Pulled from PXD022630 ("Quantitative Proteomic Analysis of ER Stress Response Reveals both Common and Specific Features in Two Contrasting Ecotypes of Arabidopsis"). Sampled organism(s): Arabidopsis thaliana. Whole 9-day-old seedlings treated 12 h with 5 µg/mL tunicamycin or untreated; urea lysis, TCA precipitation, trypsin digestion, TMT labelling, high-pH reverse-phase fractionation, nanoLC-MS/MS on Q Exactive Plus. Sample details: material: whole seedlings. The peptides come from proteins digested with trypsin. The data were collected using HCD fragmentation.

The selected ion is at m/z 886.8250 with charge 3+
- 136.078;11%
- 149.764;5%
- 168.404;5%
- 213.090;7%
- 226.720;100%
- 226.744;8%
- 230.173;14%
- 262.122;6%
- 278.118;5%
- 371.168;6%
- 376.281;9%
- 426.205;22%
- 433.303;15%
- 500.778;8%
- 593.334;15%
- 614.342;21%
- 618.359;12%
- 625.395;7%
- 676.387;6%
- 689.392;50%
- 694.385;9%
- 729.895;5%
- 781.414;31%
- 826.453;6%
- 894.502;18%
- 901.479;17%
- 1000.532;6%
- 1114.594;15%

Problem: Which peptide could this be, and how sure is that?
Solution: (+229.16)-AM(+15.99)GIAPDVNLYNFLISTC(+57.02)GK(+229.16)
Posterior probability: 0.99

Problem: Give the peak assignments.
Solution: 136.078 imm. Y; 213.090 internal PD; 230.173 cleaved tag; 262.122 internal NF; 278.118 internal YN; 376.281 y1; 426.205 internal PDVN; 433.303 y2; 593.334 y3; 618.359 b4; 625.395 b5-CH4SO; 689.392 b5; 694.385 y4; 781.414 y5; 894.502 y6; 901.479 b7; 1000.532 b8; 1114.594 b9

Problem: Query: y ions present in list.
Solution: y1, y2, y3, y4, y5 and y6.

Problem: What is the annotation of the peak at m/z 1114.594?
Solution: The signal at m/z 1114.594 corresponds to b9, namely the first 9 residues (AMGIAPDVN), charge 1+.